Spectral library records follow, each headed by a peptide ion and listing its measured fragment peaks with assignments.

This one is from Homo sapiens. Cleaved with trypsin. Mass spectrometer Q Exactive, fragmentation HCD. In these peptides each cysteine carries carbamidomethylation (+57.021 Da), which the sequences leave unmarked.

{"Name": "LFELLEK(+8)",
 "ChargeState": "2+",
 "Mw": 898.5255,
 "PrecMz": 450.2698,
 "ms2": [[102.055,6,"Imm-E"],[120.081,100,"Imm-F"],[129.103,2],[136.075,2],[137.103,9],[137.116,19,"y1-H2O"],[155.127,21,"y1"],[197.127,2],[199.180,7,"LL-CO internal"],[215.138,14,"EL-CO internal"],[227.176,7,"LL internal"],[233.164,47,"a2"],[243.134,27,"EL internal"],[248.148,6],[249.123,9,"FE-CO internal"],[261.159,7,"b2"],[266.159,23,"y2-H2O"],[277.118,32,"FE internal"],[284.170,21,"y2"],[285.009,3],[338.205,3,"ELL-H2O internal"],[355.069,10],[356.218,7,"ELL internal"],[363.022,3],[390.200,21,"b3"],[397.253,18,"y3"],[510.336,17,"y4"],[519.247,2],[621.367,7,"y5-H2O"],[639.380,20,"y5"],[785.441,2],[786.446,24,"y6"],[814.485,2],[854.928,2]]}
Match probability: 0.99